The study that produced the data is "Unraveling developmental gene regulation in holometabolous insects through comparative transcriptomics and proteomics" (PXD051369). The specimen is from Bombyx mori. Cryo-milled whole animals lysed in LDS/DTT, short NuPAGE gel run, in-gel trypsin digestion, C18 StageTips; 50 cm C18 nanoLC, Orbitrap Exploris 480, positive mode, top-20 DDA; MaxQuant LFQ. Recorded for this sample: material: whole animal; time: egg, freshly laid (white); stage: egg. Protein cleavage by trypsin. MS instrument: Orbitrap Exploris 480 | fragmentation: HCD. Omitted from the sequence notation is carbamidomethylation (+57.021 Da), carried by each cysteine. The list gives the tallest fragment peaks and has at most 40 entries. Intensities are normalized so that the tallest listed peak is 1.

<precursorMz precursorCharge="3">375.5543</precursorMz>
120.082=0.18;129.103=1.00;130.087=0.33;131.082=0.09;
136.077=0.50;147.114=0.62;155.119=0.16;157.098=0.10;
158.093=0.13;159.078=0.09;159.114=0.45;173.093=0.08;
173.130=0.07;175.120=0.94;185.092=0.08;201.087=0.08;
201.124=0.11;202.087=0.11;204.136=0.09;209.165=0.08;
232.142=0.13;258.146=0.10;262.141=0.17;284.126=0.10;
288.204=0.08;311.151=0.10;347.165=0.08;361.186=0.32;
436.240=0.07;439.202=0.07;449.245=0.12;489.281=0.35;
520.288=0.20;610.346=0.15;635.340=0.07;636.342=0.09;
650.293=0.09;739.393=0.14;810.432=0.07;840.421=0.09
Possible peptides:
* (+26)-KVPDAVKGER [tentative]
Precursor neutral mass: 1123.641 Da
Peak identities:
120.082=0.18 "unknown";129.103=1.00 "unknown";130.087=0.33 "unknown";131.082=0.09 "unknown";
136.077=0.50 "unknown";147.114=0.62 "unknown";155.119=0.16 "b1+";157.098=0.10 "unknown";
158.093=0.13 "y1-NH3+";159.078=0.09 "unknown";159.114=0.45 "unknown";173.093=0.08 "unknown";
173.130=0.07 "unknown";175.120=0.94 "y1+";185.092=0.08 "unknown";201.087=0.08 "unknown";
201.124=0.11 "unknown";202.087=0.11 "unknown";204.136=0.09 "unknown";209.165=0.08 "unknown";
232.142=0.13 "unknown";258.146=0.10 "unknown";262.141=0.17 "unknown";284.126=0.10 "int PDA";
288.204=0.08 "unknown";311.151=0.10 "unknown";347.165=0.08 "unknown";361.186=0.32 "y3+";
436.240=0.07 "y8++";439.202=0.07 "unknown";449.245=0.12 "b4-NH3+";489.281=0.35 "y4+";
520.288=0.20 "unknown";610.346=0.15 "unknown";635.340=0.07 "unknown";636.342=0.09 "unknown";
650.293=0.09 "unknown";739.393=0.14 "unknown";810.432=0.07 "unknown";840.421=0.09 "unknown"